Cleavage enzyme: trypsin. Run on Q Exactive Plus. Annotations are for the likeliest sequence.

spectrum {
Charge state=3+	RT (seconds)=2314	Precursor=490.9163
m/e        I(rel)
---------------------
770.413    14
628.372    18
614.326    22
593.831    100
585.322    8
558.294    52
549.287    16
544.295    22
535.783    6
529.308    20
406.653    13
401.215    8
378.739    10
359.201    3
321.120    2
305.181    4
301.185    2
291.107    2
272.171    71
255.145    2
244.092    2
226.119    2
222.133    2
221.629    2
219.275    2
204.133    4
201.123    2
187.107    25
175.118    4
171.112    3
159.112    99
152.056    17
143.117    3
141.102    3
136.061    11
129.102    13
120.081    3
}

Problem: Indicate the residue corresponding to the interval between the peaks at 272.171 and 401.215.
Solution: The spacing of 129.044 matches glutamate (E), whose residue mass is 129.043.

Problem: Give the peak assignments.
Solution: 120.081 = imm(F) | 159.112 = a2 | 175.118 = y1 | 187.107 = b2 | 255.145 = y2-NH3 | 272.171 = y2 | 378.739 = y6^2 | 401.215 = y3 | 529.308 = y4 | 544.295 = y9-H3PO4^2 | 593.831 = y10-H3PO4^2 | 628.372 = y5

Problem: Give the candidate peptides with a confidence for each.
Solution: SVVS[+79.9663]FDKVKEPR (0.99)

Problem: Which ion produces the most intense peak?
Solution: At m/z 593.831 the ion is y10-H3PO4^2, which denotes the last 10 residues (VSFDKVKEPR), charge 2+ after loss of phosphoric acid.

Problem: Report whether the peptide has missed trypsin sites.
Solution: Number missed: 2, directly after K7 and K9.

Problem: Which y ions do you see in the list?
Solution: y1, y2, y3, y4, y5 and y6.